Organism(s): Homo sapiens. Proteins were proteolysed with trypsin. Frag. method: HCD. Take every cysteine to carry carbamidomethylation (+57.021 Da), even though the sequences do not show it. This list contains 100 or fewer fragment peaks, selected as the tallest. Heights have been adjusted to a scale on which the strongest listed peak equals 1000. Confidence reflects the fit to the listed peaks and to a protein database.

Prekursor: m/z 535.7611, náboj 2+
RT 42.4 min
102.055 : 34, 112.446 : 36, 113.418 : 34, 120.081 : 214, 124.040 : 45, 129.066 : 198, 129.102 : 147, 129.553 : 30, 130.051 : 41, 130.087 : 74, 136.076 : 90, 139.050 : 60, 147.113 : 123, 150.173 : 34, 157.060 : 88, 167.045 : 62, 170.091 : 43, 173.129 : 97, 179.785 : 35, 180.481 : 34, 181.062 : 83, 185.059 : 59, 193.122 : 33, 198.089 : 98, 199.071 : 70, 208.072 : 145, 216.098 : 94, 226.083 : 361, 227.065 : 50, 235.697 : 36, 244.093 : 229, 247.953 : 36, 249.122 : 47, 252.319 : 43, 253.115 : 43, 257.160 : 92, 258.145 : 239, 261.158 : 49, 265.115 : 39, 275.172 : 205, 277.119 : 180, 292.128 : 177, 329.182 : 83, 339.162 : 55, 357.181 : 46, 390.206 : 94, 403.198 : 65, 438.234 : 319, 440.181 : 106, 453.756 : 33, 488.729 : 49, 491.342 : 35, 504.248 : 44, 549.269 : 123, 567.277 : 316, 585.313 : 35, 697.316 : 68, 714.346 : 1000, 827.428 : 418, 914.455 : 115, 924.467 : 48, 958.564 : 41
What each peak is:
m/z 147.113: y1
m/z 275.172: y2
m/z 438.234: y3
m/z 567.277: y4
m/z 714.346: y5
m/z 827.428: y6
m/z 914.455: y7
m/z 157.060: b1
m/z 244.093: b2
m/z 357.181: b3
m/z 504.248: b4
m/z 129.102: y1-H2O
m/z 130.087: y1-NH3
m/z 257.160: y2-H2O
m/z 258.145: y2-NH3
m/z 549.269: y4-H2O
m/z 697.316: y5-NH3
m/z 226.083: b2-H2O
m/z 227.065: b2-NH3
m/z 339.162: b3-H2O
m/z 129.066: a1
m/z 216.098: a2
m/z 329.182: a3
m/z 249.122: int(FE-CO)
m/z 261.158: int(LF)
m/z 277.119: int(FE)
m/z 292.128: int(YQ)
m/z 440.181: int(FEY)
m/z 102.055: imm(E)
m/z 120.081: imm(F)
m/z 136.076: imm(Y)
Match: [Acetyl]-NSLFEYQK, probability 99%
Elemental formula: C49H71N11O16
Share of listed intensity explained: 77%
Source protein: Fibrinogen alpha chain (FGA, P02671)
Protein's organism: Homo sapiens
Precursor neutral mass: 1069.508 Da
Residues whose order the peaks leave open: none